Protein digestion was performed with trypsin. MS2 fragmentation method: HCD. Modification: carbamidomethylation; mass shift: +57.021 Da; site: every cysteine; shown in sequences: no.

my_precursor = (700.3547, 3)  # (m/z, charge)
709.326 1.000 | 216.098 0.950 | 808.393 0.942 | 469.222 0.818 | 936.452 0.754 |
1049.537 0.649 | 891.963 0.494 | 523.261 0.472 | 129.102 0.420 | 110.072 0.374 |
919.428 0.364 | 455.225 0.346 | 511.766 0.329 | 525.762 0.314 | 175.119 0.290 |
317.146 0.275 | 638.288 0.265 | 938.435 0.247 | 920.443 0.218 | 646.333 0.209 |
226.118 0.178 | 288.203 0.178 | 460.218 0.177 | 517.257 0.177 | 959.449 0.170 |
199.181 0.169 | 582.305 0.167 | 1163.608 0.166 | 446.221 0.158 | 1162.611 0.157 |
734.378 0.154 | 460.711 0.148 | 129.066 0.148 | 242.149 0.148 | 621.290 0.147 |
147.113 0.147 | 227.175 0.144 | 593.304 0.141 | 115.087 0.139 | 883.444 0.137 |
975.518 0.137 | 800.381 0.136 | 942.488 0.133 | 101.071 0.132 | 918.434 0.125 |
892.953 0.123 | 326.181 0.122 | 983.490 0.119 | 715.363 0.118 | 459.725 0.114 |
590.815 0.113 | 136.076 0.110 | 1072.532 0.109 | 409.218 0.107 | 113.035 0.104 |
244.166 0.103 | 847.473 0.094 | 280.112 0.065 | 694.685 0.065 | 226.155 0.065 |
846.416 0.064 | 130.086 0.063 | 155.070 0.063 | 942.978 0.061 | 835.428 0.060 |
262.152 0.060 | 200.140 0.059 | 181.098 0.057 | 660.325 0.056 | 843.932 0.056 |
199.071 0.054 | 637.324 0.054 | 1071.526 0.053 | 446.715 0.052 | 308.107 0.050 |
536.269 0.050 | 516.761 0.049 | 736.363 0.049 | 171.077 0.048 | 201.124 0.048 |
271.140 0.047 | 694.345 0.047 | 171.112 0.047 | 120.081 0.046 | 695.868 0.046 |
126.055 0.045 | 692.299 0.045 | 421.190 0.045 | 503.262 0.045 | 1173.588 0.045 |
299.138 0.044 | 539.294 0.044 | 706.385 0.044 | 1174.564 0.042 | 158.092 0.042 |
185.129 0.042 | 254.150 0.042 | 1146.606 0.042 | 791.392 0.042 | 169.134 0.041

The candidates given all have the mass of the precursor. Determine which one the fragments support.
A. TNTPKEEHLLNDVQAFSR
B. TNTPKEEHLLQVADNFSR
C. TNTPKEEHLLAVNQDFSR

Candidate B. Number of matched b and y ions: 15 for A, 21 for B and 15 for C.

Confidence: near certain, 99%
Fragment matches: Imm-Q 101.071 | Imm-H 110.072 | Imm-F 120.081 | y1-17 158.092 | internal VA 171.112 | y1 175.119 | b2-17 199.071 | internal LL-28 199.181 | b2 216.098 | internal PK 226.155 | internal LL 227.175 | internal LQ 242.149 | y2 262.152 | b3-18 299.138 | b3 317.146 | y3 409.218 | y8-18^2+ 459.725 | b8-18^2+ 460.218 | b8-17^2+ 460.711 | b8^2+ 469.222 | b9-18^2+ 516.761 | b9-17^2+ 517.257 | y4 523.261 | b9^2+ 525.762 | b10^2+ 582.305 | b11-18^2+ 637.324 | y5 638.288 | b11^2+ 646.333 | y6-17 692.299 | precursor-18^3+ 694.345 | precursor-17^3+ 694.685 | b12^2+ 695.868 | y6 709.326 | internal PKEEHL 734.378 | b7 800.381 | y7 808.393 | y15-17^2+ 883.444 | y15^2+ 891.963 | y8-18 918.434 | b8-18 919.428 | y8 936.452 | y16^2+ 942.488 | y9 1049.537 | y10 1162.611 | b10 1163.608